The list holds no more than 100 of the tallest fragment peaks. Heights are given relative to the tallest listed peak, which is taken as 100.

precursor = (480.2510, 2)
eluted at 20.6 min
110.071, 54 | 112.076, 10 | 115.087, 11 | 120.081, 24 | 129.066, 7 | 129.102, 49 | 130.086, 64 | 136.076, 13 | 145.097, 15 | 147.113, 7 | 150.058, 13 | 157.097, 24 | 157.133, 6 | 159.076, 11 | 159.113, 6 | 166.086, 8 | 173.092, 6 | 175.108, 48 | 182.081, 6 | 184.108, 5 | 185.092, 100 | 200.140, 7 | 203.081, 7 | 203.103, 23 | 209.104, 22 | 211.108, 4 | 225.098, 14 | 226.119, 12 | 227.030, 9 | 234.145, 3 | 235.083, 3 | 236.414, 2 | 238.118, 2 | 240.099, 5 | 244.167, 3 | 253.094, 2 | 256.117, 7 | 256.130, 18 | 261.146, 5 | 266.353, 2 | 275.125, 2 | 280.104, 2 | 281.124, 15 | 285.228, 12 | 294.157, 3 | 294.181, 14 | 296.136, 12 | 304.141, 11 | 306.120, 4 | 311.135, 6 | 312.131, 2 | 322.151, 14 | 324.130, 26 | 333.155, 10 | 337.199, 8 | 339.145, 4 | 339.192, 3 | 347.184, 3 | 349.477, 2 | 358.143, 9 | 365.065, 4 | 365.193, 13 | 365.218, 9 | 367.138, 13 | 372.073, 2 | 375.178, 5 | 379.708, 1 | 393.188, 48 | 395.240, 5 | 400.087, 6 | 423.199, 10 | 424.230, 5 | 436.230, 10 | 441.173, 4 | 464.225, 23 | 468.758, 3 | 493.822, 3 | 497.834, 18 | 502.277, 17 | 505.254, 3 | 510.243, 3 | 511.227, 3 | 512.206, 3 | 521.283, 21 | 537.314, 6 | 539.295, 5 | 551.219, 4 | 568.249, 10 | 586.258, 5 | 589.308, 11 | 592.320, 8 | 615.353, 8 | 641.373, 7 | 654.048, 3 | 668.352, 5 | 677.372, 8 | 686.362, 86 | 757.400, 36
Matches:
1. TTAPSHAKF	0.99
Elemental formula: C43H66N12O13 | Precursor error: +0.2 ppm | Cleavages seen: 7 of 8 | Protein: Serine/threonine-protein phosphatase 1 regulatory subunit 10 (PPP1R10, Q96QC0) | Protein's organism: Homo sapiens | Precursor neutral mass: 958.487 Da | Order not shown by the fragments: none
Assignments: {"110.07": "imm(H)", "120.08": "imm(F)", "166.09": "y1", "175.11": "a2", "185.09": "b2-H2O", "203.10": "b2", "256.13": "b3-H2O", "294.18": "y2", "296.14": "internal SHA", "304.14": "internal PSH-H2O", "322.15": "internal PSH", "337.20": "internal HAK", "365.22": "y3", "393.19": "internal APSH", "424.23": "internal SHAK", "502.28": "y4", "521.28": "internal PSHAK", "589.31": "y5", "668.35": "y6-H2O", "686.36": "y6", "757.40": "y7"}

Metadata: Sample: Homo sapiens. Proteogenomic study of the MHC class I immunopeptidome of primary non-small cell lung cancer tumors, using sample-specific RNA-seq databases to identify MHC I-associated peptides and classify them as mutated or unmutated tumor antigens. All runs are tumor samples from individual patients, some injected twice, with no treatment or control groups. Recorded for this sample: material: lung tumor tissue; clinical group: non-small cell lung carcinoma; extract: MHC class I immunoprecipitation (W6/32), eluted peptides. The peptides were analyzed without enzymatic digestion. The data come from orbitrap.